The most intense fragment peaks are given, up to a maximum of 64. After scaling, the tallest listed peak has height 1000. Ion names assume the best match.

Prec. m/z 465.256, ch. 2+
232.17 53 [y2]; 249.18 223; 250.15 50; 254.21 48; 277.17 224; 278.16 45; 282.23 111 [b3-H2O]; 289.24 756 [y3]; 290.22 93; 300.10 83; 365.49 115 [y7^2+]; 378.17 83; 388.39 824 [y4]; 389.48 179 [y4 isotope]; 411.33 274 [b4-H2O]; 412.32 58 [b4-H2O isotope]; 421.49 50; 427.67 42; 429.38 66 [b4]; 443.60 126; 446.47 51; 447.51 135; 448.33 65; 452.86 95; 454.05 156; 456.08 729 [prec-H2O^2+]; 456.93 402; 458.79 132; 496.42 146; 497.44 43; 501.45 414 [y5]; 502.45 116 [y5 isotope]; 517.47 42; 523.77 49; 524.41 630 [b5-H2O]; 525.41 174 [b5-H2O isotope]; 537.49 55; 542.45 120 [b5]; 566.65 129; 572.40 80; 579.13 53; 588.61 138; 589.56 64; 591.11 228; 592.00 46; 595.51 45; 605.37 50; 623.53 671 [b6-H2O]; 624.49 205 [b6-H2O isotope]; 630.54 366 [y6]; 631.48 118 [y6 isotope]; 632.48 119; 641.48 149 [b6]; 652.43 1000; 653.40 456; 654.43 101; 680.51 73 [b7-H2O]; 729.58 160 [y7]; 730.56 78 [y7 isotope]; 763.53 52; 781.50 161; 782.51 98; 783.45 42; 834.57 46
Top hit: EAVEIVGGR
Match confidence: 0.99
Next best: -
Molecular formula: C39H68N12O14
Calculated monoisotopic mass: 928.4978 Da
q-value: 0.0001
Protein: Nicotinate-nucleotide pyrophosphorylase [carboxylating] (SELMODRAFT_229197, D8S6B4)
Species: Selaginella moellendorffii
Observed mass: 928.497 Da

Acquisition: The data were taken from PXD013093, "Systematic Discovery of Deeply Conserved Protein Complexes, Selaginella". Organism: Selaginella moellendorffii. Sample conditions: run type: fraction series; material: green tissue; extract: native protein extract, size exclusion chromatography; fraction: SEC fraction 26. The peptides come from proteins digested with trypsin. Acquisition instrument: Orbitrap Fusion Lumos. The fragment scans are low resolution (about ±0.5 m/z).